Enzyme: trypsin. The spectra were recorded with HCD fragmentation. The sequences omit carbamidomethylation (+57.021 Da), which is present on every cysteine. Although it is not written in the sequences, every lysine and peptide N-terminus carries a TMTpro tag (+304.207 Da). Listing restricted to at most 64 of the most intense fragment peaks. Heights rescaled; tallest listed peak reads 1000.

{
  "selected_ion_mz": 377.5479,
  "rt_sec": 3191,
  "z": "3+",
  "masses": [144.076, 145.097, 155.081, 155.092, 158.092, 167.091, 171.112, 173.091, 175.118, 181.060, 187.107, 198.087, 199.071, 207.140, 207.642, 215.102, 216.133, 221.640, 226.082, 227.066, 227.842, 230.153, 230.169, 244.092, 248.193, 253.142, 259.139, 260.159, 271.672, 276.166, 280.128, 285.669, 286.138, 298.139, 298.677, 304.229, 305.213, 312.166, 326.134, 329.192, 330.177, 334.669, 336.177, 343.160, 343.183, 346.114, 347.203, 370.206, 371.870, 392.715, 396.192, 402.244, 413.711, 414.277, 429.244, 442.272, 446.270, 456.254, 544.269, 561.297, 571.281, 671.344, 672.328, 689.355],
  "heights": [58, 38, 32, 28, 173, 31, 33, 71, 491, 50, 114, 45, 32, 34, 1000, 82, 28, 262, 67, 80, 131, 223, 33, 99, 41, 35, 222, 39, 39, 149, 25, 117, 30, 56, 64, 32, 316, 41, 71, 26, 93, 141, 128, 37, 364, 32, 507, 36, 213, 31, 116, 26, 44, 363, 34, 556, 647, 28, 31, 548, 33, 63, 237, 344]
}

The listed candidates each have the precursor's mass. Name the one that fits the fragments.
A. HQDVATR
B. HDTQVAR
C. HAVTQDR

Choose A, HQDVATR.

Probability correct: 99%
Matched peaks: 175.118 (y1), 276.166 (y2), 347.203 (y3), 446.270 (y4), 561.297 (y5), 689.355 (y6), 442.272 (b1), 221.640 (b1 2+), 285.669 (b2 2+), 343.183 (b3 2+), 392.715 (b4 2+), 158.092 (y1-NH3), 259.139 (y2-NH3), 329.192 (y3-H2O), 330.177 (y3-NH3), 429.244 (y4-NH3), 544.269 (y5-NH3), 671.344 (y6-H2O), 672.328 (y6-NH3), 336.177 (y6-H2O 2+), 334.669 (b3-NH3 2+), 414.277 (a1), 371.870 (parent-NH3 3+), 145.097 (AT-CO internal), 155.081 (AT-H2O internal), 171.112 (VA internal), 173.091 (AT internal), 187.107 (DV-CO internal), 215.102 (DV internal), 244.092 (QD internal), 286.138 (DVA internal), 343.160 (QDV internal), 305.213 (intact tag)